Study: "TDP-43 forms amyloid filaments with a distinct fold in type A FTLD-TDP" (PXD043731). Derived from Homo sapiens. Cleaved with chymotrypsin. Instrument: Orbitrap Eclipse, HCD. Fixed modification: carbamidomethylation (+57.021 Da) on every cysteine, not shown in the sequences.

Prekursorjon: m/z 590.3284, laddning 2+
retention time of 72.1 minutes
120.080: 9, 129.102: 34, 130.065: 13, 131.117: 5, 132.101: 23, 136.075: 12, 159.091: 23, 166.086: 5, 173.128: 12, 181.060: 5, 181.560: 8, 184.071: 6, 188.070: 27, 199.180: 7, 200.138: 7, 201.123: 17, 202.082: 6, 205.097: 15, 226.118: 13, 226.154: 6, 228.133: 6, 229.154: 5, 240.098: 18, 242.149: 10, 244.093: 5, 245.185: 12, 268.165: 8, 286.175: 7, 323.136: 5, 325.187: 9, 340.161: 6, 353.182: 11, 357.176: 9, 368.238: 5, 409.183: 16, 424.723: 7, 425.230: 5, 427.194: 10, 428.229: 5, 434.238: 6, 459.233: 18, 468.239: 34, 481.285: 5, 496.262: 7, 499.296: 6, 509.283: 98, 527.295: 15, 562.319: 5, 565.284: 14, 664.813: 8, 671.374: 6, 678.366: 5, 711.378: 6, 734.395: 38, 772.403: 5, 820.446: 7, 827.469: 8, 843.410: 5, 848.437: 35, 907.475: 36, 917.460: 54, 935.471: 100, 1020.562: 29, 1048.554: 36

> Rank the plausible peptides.
[-17.0265]-QQLRPQNSLL (high)

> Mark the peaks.
132.10 (y1+), 173.13 (int SL-CO), 184.07 (int NS-H2O), 201.12 (int SL), 202.08 (int NS), 226.12 (int PQ), 240.10 (b2+), 242.15 (int QL), 245.19 (y2+), 325.19 (a3+), 340.16 (int PQN), 353.18 (b3+), 424.72 (b7++), 427.19 (int PQNS), 459.23 (b8-H2O++), 468.24 (b8++), 481.29 (a4+), 496.26 (int RPQN), 509.28 (b4+), 671.37 (y6+), 734.40 (b6+), 820.45 (a7+), 827.47 (y7+), 848.44 (b7+), 907.48 (a8+), 917.46 (b8-H2O+), 935.47 (b8+), 1020.56 (a9+), 1048.55 (b9+)

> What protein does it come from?
PHD finger protein 24 (PHF24, Q9UPV7), residues 278 to 287.